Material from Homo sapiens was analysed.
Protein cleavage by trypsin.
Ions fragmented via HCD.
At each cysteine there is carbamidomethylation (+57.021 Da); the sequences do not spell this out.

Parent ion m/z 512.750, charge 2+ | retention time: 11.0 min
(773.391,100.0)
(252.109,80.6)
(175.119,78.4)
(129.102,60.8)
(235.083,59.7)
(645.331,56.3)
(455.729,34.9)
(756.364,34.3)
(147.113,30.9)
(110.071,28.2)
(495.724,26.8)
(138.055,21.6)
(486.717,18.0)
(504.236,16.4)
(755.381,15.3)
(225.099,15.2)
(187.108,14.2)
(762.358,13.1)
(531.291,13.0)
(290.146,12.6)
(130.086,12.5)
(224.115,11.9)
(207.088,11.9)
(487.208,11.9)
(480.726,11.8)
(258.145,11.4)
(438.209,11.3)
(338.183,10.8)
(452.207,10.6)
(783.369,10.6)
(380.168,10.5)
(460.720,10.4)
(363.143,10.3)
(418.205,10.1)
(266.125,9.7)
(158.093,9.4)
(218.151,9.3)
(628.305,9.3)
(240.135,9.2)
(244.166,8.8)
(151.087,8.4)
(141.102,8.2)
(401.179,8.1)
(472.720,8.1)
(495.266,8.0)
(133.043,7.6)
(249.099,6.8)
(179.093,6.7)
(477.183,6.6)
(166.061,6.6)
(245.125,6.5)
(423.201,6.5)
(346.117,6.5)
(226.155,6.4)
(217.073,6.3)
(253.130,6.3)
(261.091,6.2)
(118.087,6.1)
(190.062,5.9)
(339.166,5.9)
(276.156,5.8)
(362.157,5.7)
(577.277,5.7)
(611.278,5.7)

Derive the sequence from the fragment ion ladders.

The precursor ion (m/z 512.750, charge 2+) has a neutral mass of 1023.485 Da.

Stepping through the y ions from the C-terminus, beginning from water plus a proton (19.018):
y1 175.119: +156.101 = R
y2 290.146: +115.027 = D
y3 418.205: +128.059 = Q
y4 531.291: +113.086 = L/I
y5 645.331: +114.040 = N
y6 773.391: +128.060 = Q
Subtracting the last y ion from MH+: 251.10 = a gap that fits H + N (order open)

b ions in order from the N-terminus, measured from a proton (1.007):
b2 252.109: +251.102 = a gap that fits H + N (order open)
b3 380.168: +128.059 = Q

Together the steps give [gap 251.102]QNLQDR, with each open stretch written as its mass. L stands for leucine or isoleucine, which have the same mass.

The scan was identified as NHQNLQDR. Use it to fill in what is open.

251.102: NH, 251.102 by calculation
Peptide mass: 1023.485 Da (calculated).

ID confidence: very high, 99%
Peak labels: y1 +R 175.119; y2 +D 290.146; y3 +Q 418.205; y4 +L 531.291; y5 +N 645.331; y6 +Q 773.391; y7^2 +H 455.729; b2 +NH 252.109; b3 +Q 380.168; y1-NH3 158.093; y3-NH3 401.179; y5-NH3 628.305; y6-H2O 755.381; y6-NH3 756.364; b2-NH3 235.083; b3-H2O 362.157; b3-NH3 363.143; b4-NH3 477.183; a2 224.115; p-NH3^2 504.236; internal HQ 266.125; immonium H 110.071